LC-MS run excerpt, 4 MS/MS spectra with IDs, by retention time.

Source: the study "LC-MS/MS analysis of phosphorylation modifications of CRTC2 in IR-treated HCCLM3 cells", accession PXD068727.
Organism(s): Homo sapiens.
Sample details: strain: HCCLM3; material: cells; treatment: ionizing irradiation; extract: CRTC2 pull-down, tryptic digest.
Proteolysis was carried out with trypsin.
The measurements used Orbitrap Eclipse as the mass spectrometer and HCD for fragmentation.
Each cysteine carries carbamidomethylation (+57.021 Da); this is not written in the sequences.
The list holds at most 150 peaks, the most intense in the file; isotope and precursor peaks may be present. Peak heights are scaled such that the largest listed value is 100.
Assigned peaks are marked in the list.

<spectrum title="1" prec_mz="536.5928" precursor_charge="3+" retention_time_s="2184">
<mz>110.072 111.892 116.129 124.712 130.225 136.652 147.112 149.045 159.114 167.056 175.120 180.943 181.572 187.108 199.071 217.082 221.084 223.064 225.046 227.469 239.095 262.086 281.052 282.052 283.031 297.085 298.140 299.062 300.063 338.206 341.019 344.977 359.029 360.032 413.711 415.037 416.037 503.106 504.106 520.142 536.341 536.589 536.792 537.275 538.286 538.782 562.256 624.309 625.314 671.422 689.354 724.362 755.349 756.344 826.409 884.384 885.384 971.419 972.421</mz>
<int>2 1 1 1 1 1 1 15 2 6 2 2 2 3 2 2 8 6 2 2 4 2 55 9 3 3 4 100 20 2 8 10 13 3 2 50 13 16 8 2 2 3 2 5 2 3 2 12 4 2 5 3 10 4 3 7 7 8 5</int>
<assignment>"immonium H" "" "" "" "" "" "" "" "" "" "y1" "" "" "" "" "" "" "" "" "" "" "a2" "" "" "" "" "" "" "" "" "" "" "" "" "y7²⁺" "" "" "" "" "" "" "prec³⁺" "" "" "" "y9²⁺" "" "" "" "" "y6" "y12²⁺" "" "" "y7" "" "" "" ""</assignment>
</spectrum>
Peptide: CEELHLHAENLSR - 90%
Theoretical neutral mass: 1606.7522 Da
Precursor error: +2.7 ppm
Bond coverage: 5 of 12
Protein match: Ubiquitin carboxyl-terminal hydrolase 34 (USP34, Q70CQ2)
Stretches of unproven order: E2-L4, H5-L6, A8-S12
Likely also present: VSEMSSFQR (2+, m/z 535.75): b2 187.108, y4 537.275, y5 624.309, y6 755.349, y7 884.384, y8 971.419

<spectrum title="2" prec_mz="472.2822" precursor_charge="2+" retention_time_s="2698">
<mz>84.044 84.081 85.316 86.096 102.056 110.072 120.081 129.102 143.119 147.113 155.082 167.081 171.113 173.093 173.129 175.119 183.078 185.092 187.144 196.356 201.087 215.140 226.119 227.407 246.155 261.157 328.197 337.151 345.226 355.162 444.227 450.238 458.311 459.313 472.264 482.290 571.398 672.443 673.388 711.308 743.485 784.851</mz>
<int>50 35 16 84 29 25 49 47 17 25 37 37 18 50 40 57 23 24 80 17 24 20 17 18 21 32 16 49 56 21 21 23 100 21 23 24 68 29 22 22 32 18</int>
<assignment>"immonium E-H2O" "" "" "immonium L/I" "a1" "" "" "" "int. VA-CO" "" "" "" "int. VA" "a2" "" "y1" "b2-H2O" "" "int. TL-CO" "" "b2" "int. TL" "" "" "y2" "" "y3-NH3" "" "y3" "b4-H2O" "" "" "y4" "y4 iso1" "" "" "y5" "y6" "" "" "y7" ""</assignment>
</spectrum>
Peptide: EAATLLVAR - 99%
Theoretical neutral mass: 942.5498 Da
Precursor error: +0.0 ppm
Bond coverage: 7 of 8
Protein match: NHS-like protein 2 (NHSL2, Q5HYW2)
Stretches of unproven order: E1-A2

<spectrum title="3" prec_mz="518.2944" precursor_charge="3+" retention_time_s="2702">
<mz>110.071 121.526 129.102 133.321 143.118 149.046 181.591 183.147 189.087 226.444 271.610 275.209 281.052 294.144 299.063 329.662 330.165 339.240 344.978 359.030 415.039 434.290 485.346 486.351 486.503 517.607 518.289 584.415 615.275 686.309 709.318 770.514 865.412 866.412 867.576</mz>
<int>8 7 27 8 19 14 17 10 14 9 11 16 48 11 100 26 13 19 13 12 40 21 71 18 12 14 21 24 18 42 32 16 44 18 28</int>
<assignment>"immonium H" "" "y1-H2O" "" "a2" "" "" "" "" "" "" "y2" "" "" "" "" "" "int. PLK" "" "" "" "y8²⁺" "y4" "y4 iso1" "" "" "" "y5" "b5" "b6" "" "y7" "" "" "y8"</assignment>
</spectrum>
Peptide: LGHCFAPSVVPLKK - 90%
Theoretical neutral mass: 1551.8596 Da
Precursor error: +1.2 ppm
Bond coverage: 6 of 13
Protein match: Ras GTPase-activating-like protein IQGAP3 (IQGAP3, Q86VI3)
Stretches of unproven order: L1-F5, S8-V9, P11-L12

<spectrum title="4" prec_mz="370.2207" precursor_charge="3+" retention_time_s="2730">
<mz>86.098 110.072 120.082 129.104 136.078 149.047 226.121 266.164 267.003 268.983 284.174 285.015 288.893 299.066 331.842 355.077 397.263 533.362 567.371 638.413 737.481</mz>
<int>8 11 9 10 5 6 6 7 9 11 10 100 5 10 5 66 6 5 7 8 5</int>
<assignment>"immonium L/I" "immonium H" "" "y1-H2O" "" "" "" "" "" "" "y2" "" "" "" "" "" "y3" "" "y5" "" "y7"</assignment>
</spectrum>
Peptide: AGVGSVAGIIHK - 90%
Theoretical neutral mass: 1107.6400 Da
Precursor error: +0.2 ppm
Bond coverage: 4 of 11
Protein match: Histone-lysine N-methyltransferase ASH1L (ASH1L, Q9NR48)
Stretches of unproven order: A1-S5, V6-A7, G8-I9, H11-K12